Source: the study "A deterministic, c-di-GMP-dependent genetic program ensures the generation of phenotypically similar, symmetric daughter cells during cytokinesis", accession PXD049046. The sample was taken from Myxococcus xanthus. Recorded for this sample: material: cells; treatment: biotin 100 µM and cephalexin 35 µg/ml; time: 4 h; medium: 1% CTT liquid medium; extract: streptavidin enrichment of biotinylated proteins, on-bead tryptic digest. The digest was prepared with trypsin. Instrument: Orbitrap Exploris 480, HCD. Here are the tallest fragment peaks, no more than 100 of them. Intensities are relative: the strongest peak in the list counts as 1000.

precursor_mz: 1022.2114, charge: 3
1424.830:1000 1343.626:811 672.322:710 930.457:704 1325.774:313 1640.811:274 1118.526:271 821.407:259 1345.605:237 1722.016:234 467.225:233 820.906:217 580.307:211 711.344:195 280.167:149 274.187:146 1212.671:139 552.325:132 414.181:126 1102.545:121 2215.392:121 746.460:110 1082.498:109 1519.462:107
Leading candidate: [Gln->pyro-Glu]-QAVQGIAPLHITLVPSLPQGMPLTDDDVR - 0.90
PTMs: cyclisation to pyroglutamate on the N-terminus; Chemical formula: C136H222N36O42S; Intensity explained: 82%; Bonds covered: 9 of 28; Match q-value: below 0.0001; Organism: Myxococcus xanthus; Precursor neutral mass: 3063.612 Da
Annotated peaks:
274.187 y(2)
930.457 y(8)
1118.526 y(10)
1343.626 y(12)
672.322 y(12)^2
1640.811 y(15)
820.906 y(15)^2
467.225 b(5)
580.307 b(6)
1212.671 b(12)
1325.774 b(13)
1424.830 b(14)
1722.016 b(17)
414.181 PQGM internal
821.407 y(15)^2 M+1